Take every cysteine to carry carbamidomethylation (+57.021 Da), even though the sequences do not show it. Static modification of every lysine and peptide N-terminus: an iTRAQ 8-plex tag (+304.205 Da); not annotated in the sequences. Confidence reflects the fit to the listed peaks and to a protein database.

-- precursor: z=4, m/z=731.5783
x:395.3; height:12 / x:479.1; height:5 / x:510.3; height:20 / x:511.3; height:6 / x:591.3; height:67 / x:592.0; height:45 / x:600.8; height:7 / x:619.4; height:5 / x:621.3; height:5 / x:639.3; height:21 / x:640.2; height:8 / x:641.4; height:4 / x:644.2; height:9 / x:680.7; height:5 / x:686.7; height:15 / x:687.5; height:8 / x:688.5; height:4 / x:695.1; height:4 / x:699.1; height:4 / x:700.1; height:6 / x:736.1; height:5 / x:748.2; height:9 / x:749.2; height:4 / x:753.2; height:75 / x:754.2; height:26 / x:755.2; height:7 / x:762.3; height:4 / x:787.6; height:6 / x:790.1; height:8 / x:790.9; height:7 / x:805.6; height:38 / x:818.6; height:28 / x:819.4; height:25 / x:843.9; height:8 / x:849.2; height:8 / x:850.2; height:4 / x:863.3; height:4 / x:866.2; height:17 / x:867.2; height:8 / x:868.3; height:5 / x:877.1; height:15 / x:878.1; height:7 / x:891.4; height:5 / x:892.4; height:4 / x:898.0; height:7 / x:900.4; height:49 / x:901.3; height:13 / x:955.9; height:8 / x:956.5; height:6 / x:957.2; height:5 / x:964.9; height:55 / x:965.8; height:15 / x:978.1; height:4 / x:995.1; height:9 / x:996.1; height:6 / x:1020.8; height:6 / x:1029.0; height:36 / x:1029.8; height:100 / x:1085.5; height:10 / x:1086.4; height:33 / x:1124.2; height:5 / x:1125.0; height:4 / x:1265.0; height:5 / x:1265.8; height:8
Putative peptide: YTSHYPQPGEDGYEEINEDYGR
How sure: confident, 99%
Modified residues: only the fixed ones
Calculated mass: 2922.2887 Da
Error: -1.6 ppm
Matched intensity: 58%
Bond coverage: 10 of 21
Measured neutral mass: 2922.284 Da
Interpreted peaks:
y3: 395.3
y4: 510.3
y4 iso1: 511.3
b7^2: 591.3
y5: 639.3
y5 iso1: 640.2
y10^2: 644.2
y6: 753.2
y6 iso1: 754.2
b12^2: 818.6
y7: 866.2
y7 iso1: 867.2
b13^2: 900.4
b5: 956.5
b14^2: 964.9
y8: 995.1
y8 iso1: 996.1
b15^2: 1029.8
b16^2: 1086.4
b19^2: 1265.0

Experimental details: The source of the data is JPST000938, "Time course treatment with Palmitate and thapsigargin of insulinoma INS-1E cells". The analysed material came from Rattus rattus. Recorded for this sample: material: INS-1E insulinoma cells; strain: INS-1E. Enzyme: trypsin. Fragmentation by CID; spectra measured on LTQ Orbitrap Velos. Fragments were measured at unit resolution, so match them within 0.5 m/z.